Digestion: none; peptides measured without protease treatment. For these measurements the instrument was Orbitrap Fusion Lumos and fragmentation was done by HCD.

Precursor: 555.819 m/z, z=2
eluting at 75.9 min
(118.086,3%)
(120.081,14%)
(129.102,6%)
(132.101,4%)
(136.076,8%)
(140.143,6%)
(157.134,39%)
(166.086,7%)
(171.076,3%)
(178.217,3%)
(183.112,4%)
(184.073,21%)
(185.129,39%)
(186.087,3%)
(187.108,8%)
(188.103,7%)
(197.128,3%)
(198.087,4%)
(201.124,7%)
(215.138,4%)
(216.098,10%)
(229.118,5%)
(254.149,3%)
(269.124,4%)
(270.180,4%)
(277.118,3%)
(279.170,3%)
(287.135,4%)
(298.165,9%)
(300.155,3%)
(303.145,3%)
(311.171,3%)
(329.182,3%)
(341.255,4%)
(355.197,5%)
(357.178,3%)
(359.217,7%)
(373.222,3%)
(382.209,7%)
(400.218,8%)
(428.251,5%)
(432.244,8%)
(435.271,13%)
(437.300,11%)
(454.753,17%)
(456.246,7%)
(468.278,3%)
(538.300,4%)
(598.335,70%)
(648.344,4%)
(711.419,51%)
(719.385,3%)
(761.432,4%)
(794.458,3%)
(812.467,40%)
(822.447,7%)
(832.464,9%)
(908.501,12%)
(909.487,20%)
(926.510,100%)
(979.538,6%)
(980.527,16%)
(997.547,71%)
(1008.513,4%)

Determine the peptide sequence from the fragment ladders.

In neutral form, the 2+ precursor at m/z 555.819 has a mass of 1109.623 Da.

y ladder as read from the C-terminus, with water plus a proton (19.018) as the base:
y1 166.086: +147.068 = F
y2 279.170: +113.084 = L/I
y3 435.271: +156.101 = R
y4 598.335: +163.064 = Y
y5 711.419: +113.084 = L/I
y6 812.467: +101.048 = T
y7 926.510: +114.043 = N
y8 997.547: +71.037 = A
Final y -> MH+: 113.08 = L/I

From a start of one proton (1.007), the b ions read from the N-terminal end:
b2 185.129: +184.122 = tentatively A + L/I, order unknown
b4 400.218: +215.089 = tentatively N + T, or Q + S, order unknown
b? 832.464: +432.246 = a gap that this step does not resolve
Interval from the last b ion to the full peptide (MH+ less H2O): 260.16 = tentatively F + L/I, order unknown

IANTLYRIF is the matched peptide, and its calculated mass is 1109.623 Da. The ladders do not distinguish L from I.

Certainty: secure, 99%
Peak assignments: 166.086 y1; 279.170 y2; 435.271 y3; 598.335 y4; 711.419 y5; 812.467 y6; 926.510 y7; 997.547 y8; 185.129 b2; 400.218 b4; 832.464 b7; 794.458 y6-H2O; 908.501 y7-H2O; 909.487 y7-NH3; 454.753 y7-H2O^2+; 979.538 y8-H2O; 980.527 y8-NH3; 382.209 b4-H2O; 157.134 a2; 186.087 internal-AN; 188.103 internal-NT-CO; 197.128 internal-TL-H2O; 198.087 internal-NT-H2O; 215.138 internal-TL; 216.098 internal-NT; 269.124 internal-ANT-H2O; 287.135 internal-ANT; 311.171 internal-NTL-H2O; 329.182 internal-NTL; 120.081 imm F; 136.076 imm Y